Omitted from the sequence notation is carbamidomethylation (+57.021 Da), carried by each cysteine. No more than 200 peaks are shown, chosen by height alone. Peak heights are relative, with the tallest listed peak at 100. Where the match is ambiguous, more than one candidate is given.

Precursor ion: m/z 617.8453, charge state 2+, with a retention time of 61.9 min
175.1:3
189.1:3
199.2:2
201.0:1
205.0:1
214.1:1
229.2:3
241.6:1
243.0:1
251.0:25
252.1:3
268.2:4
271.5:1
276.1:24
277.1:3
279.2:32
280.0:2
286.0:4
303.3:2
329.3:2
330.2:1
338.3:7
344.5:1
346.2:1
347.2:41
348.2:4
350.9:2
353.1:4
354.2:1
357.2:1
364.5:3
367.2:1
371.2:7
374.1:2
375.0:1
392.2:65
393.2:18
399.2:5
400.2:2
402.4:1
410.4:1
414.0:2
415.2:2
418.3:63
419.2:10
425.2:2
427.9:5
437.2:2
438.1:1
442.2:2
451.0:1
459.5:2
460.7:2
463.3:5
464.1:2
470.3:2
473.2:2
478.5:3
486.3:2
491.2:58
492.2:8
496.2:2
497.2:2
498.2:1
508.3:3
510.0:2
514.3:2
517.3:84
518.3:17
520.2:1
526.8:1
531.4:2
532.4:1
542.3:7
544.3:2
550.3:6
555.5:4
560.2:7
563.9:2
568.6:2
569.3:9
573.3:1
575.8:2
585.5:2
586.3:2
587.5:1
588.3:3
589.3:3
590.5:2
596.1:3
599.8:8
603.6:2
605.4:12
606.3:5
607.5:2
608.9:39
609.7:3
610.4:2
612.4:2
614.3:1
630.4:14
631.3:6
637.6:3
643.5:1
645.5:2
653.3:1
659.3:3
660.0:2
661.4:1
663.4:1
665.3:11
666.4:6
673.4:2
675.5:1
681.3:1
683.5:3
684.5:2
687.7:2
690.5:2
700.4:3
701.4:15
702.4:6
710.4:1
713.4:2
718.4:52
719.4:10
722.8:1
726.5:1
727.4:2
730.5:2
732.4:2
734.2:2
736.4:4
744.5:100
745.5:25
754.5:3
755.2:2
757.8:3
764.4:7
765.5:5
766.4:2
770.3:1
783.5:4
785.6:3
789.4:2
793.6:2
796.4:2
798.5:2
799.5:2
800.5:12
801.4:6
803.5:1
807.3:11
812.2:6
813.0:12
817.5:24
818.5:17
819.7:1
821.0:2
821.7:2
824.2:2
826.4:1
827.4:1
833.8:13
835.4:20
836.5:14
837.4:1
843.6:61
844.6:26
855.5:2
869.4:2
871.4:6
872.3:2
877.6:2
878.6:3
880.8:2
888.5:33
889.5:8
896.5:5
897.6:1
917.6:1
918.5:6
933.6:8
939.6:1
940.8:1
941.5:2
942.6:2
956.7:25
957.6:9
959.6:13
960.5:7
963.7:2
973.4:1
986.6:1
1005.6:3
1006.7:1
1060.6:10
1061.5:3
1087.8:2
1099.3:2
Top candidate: DYLVNIVAATR
P(correct): 0.99
Modified residues: none
Calculated monoisotopic mass: 1233.6717 Da
Precursor mass error: +3.5 ppm
Observed mass: 1233.676 Da
Residues the ladder does not order: D1-Y2
Peaks accounted for: 175.1 y1, 276.1 y2, 347.2 y3, 418.3 y4, 517.3 y5, 630.4 y6, 744.5 y7, 843.6 y8, 956.7 y9, 279.2 b2, 392.2 b3, 491.2 b4, 605.4 b5, 718.4 b6, 817.5 b7, 888.5 b8, 959.6 b9, 1060.6 b10, 329.3 y3-H2O, 727.4 y7-NH3, 588.3 b5-NH3, 700.4 b6-H2O, 701.4 b6-NH3, 800.5 b7-NH3, 871.4 b8-NH3, 942.6 b9-NH3, 251.0 a2, 463.3 a4, 608.9 prec-H2O++, 393.2 b3 isotope, 419.2 y4 isotope, 492.2 b4 isotope, 518.3 y5 isotope, 606.3 b5 isotope, 631.3 y6 isotope, 702.4 b6-NH3 isotope, 719.4 b6 isotope, 745.5 y7 isotope, 801.4 b7-NH3 isotope, 844.6 y8 isotope, 872.3 b8-NH3 isotope, 889.5 b8 isotope, 957.6 y9 isotope, 960.5 b9 isotope, 1061.5 b10 isotope

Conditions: The biological source of the sample is Cutibacterium granulosum DSM 20700. Proteins were proteolysed with trypsin. MS2 spectra: CID, acquired on Orbitrap Fusion Lumos. Fragment masses are of low resolution, good to about 0.5 m/z.